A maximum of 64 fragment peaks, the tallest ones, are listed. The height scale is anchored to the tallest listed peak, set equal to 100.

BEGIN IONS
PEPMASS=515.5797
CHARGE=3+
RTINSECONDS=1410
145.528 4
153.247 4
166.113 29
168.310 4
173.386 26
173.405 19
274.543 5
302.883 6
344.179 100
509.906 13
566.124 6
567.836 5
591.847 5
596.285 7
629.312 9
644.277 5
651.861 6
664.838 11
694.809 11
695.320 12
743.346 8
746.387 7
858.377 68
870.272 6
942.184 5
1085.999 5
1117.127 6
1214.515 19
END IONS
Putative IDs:
  RFEYFDSGPDRR	0.90
Mods: none | Error: +0.3 ppm | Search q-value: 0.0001 | Source protein: Putative aminoacrylate hydrolase RutD (rutD2, A0A0D8FU53) | Observed mass: 1543.717 Da | Order taken from the database: F2-Y4, S7-D10
Fragment ions: y(2)^2+ +RR 166.113, y(6)^2+ 344.179, y(11)^2+ 694.809, b(4) 596.285, b(5) +F 743.346, b(6) +D 858.377, b(10) 1214.515, prec-NH3^3+ 509.906

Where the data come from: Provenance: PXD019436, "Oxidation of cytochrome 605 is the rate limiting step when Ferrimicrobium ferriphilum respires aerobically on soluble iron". Sample: Ferrimicrobium acidiphilum DSM 19497. The sample: run type: fraction series; strain: DSM 19497; material: cells; fraction: basic reverse phase fraction 08. The protease here was trypsin. Spectra were acquired by HCD fragmentation; the instrument was Orbitrap Fusion.